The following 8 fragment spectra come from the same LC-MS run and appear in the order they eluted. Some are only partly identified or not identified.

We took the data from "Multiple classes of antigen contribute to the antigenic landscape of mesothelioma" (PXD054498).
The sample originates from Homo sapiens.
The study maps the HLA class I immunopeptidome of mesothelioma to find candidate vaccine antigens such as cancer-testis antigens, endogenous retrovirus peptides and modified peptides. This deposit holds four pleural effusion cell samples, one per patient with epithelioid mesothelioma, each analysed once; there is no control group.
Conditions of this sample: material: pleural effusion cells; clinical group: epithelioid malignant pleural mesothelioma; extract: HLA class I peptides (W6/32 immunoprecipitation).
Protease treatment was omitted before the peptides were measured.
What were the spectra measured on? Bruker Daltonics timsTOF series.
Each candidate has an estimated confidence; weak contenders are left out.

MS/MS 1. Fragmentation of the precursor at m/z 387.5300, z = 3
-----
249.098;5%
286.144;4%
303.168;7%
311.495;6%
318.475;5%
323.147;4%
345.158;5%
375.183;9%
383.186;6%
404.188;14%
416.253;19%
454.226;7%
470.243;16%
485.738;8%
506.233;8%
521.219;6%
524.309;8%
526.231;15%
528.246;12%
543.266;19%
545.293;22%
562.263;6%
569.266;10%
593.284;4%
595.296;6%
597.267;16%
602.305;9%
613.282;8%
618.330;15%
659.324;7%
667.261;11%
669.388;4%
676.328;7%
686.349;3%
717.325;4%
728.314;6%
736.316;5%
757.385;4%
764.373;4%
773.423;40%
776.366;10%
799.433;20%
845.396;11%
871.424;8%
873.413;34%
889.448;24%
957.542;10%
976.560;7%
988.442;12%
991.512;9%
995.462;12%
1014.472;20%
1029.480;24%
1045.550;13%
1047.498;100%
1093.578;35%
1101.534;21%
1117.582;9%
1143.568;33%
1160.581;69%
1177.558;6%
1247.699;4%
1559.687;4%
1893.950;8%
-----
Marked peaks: no assignments
Best hit: unknown
Precursor neutral mass: 1159.568 Da

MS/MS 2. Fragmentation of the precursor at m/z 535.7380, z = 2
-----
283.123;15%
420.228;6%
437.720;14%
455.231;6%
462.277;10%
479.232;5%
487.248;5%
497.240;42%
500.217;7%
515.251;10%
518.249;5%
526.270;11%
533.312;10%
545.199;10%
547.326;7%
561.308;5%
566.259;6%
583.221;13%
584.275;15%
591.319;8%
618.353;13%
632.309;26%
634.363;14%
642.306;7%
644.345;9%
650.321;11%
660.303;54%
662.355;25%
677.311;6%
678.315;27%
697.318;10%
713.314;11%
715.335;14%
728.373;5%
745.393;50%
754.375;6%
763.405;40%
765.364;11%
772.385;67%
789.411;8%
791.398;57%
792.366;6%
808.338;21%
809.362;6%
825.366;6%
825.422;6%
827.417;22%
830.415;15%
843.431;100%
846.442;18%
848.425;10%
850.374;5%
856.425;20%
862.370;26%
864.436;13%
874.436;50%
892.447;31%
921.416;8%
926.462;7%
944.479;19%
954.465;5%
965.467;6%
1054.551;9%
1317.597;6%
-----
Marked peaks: y8++ at 500.22; b5 at 526.27; y4 at 545.20; b7 at 792.37; y7 at 862.37; b8 at 921.42
Best hit: AHFGIHEEM (very likely)
Modified residues: none; Cleavages seen: 5 of 8; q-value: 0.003; Precursor neutral mass: 1069.461 Da; Order not fixed by the main ion series: F3-I5, H6-E7

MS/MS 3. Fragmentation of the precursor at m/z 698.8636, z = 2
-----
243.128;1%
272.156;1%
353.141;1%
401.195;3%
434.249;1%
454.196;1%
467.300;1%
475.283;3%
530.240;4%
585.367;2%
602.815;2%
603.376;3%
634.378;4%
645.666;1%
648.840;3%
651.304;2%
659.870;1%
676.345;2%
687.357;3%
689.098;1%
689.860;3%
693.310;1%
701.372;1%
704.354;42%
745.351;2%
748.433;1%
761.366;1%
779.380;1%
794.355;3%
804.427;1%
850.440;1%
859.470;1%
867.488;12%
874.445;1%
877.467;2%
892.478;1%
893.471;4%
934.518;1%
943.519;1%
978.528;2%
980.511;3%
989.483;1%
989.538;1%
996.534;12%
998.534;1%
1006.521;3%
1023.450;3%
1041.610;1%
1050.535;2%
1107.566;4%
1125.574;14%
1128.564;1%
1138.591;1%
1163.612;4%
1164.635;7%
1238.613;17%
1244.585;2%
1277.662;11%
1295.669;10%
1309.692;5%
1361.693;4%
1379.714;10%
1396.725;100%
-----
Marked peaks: b3 at 272.16; b4 at 401.20; y7++ at 434.25; y4 at 475.28; b5 at 530.24; y5-H2O at 585.37; y5 at 603.38; p-H2O++ at 689.86; b6 at 693.31; b7 at 794.36; y7-NH3 at 850.44; y7 at 867.49; y8-H2O at 978.53; y8 at 996.53; b9 at 1050.54; y9-H2O at 1107.57; y9 at 1125.57; b10 at 1163.61; b11 at 1277.66; y11 at 1309.69; p at 1396.73
Best hit: SALEEYTKKLNT (near certain)
Modified residues: none; Cleavages seen: 10 of 11; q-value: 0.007; Protein's organism: Homo sapiens; Precursor neutral mass: 1395.713 Da; Order not fixed by the main ion series: A2-L3

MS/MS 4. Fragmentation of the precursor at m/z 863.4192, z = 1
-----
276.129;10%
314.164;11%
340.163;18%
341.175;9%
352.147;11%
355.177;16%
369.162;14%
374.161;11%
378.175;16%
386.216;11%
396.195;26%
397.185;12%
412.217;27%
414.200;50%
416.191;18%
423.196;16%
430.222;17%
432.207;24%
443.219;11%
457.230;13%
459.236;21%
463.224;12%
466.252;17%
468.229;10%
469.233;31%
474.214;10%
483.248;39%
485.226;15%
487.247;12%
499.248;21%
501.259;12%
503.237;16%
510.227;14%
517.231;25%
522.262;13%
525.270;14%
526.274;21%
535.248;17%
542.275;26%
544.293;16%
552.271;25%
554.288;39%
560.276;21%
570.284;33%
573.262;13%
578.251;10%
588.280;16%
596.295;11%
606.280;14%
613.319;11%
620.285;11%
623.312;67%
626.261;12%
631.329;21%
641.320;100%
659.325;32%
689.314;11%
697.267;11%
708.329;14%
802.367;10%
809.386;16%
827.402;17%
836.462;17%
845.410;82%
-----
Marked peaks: y2 at 276.13; b5-H2O at 412.22; y4-H2O at 416.19; b5 at 430.22; b6-H2O at 469.23; b6 at 487.25; y5-H2O at 517.23; y5 at 535.25; b7-H2O at 570.28; b7 at 588.28; a8 at 631.33; b8-H2O at 641.32; b8 at 659.33; y7-H2O at 689.31; p-H2O at 845.41
Best hit: GVATTGTAW (likely) / SAAVTGTAW (long shot)
The evidence is split between these peptides.
Precursor neutral mass: 862.412 Da

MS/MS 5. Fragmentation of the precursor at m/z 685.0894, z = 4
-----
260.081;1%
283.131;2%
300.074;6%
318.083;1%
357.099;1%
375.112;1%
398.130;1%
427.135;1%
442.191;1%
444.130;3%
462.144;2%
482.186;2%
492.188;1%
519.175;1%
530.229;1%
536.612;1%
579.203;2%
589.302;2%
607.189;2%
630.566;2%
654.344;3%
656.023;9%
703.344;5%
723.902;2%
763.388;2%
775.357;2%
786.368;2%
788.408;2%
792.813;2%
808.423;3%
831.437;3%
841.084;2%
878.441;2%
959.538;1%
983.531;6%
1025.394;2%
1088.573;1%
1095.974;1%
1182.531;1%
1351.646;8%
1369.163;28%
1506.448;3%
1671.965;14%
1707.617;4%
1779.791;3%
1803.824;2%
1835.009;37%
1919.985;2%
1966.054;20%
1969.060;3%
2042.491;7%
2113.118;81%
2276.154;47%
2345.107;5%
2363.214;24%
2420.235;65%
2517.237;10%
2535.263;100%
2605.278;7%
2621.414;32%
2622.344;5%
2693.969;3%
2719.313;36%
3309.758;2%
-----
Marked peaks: no assignments
Best hit: no reliable match
Precursor neutral mass: 2736.328 Da

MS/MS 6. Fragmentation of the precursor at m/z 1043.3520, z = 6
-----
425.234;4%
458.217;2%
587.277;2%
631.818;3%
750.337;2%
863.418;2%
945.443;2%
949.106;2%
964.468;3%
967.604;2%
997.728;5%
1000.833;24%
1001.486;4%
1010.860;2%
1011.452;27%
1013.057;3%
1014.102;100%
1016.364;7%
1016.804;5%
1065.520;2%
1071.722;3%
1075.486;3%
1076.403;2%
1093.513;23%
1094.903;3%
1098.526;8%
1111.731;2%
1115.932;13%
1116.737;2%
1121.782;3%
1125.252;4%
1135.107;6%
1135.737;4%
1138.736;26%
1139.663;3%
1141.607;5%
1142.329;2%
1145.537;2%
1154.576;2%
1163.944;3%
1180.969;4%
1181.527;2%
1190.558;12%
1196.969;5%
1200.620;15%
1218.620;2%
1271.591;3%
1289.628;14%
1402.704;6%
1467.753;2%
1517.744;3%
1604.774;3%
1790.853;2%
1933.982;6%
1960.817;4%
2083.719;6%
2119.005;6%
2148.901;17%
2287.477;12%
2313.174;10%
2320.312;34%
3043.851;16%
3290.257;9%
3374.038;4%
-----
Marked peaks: no assignments
Best hit: unknown
Precursor neutral mass: 6254.068 Da

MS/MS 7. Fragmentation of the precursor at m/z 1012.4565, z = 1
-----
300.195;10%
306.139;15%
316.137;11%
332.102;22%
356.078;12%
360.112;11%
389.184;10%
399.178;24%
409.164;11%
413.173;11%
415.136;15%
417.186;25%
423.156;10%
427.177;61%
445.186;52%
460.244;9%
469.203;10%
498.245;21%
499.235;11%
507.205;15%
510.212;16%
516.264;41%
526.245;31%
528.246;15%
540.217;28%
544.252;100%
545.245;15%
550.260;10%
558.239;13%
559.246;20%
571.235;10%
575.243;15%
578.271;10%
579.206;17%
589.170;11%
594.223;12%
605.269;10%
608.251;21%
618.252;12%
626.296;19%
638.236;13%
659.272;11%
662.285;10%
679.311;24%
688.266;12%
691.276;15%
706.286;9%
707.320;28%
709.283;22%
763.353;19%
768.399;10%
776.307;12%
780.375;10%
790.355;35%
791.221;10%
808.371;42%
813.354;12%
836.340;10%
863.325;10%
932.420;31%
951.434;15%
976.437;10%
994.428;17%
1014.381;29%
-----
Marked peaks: y2 at 306.14; b3 at 332.10; a4 at 417.19; b4-H2O at 427.18; b4 at 445.19; y3 at 469.20; a5 at 516.26; b5-H2O at 526.25; b5 at 544.25; y4-H2O at 550.26; a6 at 679.31; b6 at 707.32; y6 at 768.40; a7 at 780.38; b7-H2O at 790.36; b7 at 808.37; p-H2O at 994.43
Best hit: EDSLVYTW (very likely)
Modified residues: none; Cleavages seen: 6 of 7; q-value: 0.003; Protein's organism: Homo sapiens; Precursor neutral mass: 1011.449 Da; Order not fixed by the main ion series: E1-D2

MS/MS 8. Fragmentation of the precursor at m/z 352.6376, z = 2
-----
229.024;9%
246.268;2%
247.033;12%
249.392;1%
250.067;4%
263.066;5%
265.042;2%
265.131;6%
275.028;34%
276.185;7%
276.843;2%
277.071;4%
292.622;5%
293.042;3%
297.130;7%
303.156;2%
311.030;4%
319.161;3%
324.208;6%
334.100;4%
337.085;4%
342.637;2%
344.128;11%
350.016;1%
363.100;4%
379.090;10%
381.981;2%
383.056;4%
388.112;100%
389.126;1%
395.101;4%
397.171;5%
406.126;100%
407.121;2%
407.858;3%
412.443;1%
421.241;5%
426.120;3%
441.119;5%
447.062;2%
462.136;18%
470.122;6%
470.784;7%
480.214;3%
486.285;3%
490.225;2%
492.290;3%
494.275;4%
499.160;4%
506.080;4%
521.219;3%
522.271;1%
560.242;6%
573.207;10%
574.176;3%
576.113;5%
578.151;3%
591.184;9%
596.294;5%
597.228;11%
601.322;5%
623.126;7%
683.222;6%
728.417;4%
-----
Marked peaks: no assignments
Best hit: not identified
Precursor neutral mass: 703.261 Da